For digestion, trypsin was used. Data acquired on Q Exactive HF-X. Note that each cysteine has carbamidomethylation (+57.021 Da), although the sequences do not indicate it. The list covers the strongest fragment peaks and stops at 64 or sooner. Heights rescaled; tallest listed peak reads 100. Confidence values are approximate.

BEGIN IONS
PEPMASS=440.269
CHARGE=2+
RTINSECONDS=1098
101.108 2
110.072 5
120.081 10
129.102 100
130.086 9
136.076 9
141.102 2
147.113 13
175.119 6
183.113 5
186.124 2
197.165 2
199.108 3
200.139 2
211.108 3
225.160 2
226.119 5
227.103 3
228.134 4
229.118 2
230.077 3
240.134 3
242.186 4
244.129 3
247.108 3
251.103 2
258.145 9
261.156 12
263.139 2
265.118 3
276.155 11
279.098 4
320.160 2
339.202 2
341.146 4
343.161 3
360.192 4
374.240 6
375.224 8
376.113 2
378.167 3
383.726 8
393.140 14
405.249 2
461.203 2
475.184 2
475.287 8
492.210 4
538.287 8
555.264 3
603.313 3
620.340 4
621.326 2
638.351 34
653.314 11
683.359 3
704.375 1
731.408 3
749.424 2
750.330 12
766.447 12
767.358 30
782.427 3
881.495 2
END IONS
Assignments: y1 at 147.113 | y2 at 261.156 | y3 at 374.240 | y4 at 475.287 | y5 at 638.351 | y6 at 766.447 | y6++ at 383.726 | b2 at 242.186 | b3 at 405.249 | y1-H2O at 129.102 | y1-NH3 at 130.086 | y2-NH3 at 244.129 | y5-H2O at 620.340 | y5-NH3 at 621.326 | y6-NH3 at 749.424 | b2-NH3 at 225.160 | imm K at 101.108 | imm Y at 136.076
Possible identities: {"IKYTLNK": 0.99}
Mods: none
Elemental formula: C41H70N10O11
Monoisotopic mass: 878.5226 Da
Cleavages seen: 6 of 6
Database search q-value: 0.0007
Residues the ladder does not order: none